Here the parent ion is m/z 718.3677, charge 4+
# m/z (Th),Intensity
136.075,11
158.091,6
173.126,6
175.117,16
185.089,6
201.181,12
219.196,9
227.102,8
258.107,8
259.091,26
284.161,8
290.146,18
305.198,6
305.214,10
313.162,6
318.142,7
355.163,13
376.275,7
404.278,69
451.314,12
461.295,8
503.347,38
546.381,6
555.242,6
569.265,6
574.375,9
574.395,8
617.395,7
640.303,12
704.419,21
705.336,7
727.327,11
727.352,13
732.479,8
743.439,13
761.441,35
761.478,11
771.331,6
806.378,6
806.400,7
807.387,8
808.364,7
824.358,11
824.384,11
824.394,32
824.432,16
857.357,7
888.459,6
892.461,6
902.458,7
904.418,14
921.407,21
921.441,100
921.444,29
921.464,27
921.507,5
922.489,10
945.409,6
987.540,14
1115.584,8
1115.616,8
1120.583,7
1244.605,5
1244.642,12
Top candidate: [iTRAQ8plex]-VVGGSGPEQEASFTVTVPPSAGSSYR
Reliability: high, 99%
PTMs: an iTRAQ 8-plex tag on the N-terminus; Molecular formula: C118[13C]7H196N33[15N]O43; Calculated monoisotopic mass: 2869.4401 Da; Mass error: +0.6 ppm; Source protein: Heparan sulfate proteoglycan 2 (HSPG2, A0ABI8AJX6)
Assigned peaks: 175.12 (y1) | 569.27 (y5) | 640.30 (y6) | 727.33 (y7) | 824.39 (y8) | 921.44 (y9) | 404.28 (b1) | 503.35 (b2) | 617.40 (b4) | 704.42 (b5) | 761.44 (b6) | 987.54 (b8) | 1115.58 (b9) | 1244.64 (b10) | 158.09 (y1-NH3) | 355.16 (y7-H2O²⁺) | 806.38 (y8-H2O) | 904.42 (y9-NH3) | 743.44 (b6-H2O) | 185.09 (internal PS) | 227.10 (internal PE) | 258.11 (internal EQ) | 555.24 (internal PEQEA) | 136.08 (imm(Y))

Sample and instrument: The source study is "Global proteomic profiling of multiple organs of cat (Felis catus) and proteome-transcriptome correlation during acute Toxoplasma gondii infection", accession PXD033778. The specimen is from Felis catus. The sample: time: 7 days post-infection. Proteins were cut into peptides with trypsin. Measurements were performed with TripleTOF 5600 as the instrument.